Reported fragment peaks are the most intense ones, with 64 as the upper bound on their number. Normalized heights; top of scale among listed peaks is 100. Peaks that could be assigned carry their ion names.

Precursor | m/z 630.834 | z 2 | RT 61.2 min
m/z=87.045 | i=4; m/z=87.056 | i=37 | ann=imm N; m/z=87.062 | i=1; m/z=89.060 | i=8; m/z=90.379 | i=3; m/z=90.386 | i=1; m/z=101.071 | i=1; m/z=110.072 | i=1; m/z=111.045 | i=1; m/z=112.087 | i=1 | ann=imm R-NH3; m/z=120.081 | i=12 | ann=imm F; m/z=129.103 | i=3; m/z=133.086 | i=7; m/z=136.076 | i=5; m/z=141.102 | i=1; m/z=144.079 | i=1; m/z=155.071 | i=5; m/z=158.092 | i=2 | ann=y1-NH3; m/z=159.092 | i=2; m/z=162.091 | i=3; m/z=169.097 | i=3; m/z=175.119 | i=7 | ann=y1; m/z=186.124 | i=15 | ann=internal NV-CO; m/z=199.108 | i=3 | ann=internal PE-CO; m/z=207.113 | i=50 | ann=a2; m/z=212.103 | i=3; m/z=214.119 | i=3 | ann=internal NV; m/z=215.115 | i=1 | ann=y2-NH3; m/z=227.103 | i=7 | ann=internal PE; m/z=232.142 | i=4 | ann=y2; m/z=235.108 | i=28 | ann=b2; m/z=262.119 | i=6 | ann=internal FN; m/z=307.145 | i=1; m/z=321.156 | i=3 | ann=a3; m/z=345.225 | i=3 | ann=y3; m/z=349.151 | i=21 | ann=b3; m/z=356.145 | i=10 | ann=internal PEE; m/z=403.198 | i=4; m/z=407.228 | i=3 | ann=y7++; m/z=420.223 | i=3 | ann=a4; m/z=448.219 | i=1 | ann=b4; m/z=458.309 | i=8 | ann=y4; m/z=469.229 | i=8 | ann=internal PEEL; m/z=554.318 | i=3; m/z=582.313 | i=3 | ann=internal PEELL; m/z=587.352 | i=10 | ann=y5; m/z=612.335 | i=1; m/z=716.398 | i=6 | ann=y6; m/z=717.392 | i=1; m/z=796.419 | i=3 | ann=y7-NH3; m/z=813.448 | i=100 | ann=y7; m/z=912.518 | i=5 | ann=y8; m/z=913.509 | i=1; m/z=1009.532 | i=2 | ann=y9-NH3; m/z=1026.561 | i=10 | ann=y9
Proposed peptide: SFNVPEELLGR
Assignment confidence: 99%
Formula: C56H89N15O18; Calculated monoisotopic mass: 1259.6510 Da; Bond coverage: 9 of 10; Observed mass: 1259.653 Da; Residues the ladder does not order: S1-F2

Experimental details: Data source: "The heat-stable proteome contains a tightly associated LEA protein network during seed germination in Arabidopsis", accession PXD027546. Material from Arabidopsis thaliana was analysed. Conditions of this sample: strain: Col-0; genotype: wild type; extract: heat-stable protein fraction. Protein digestion was performed with trypsin. Fragmentation by HCD; spectra measured on Q Exactive HF.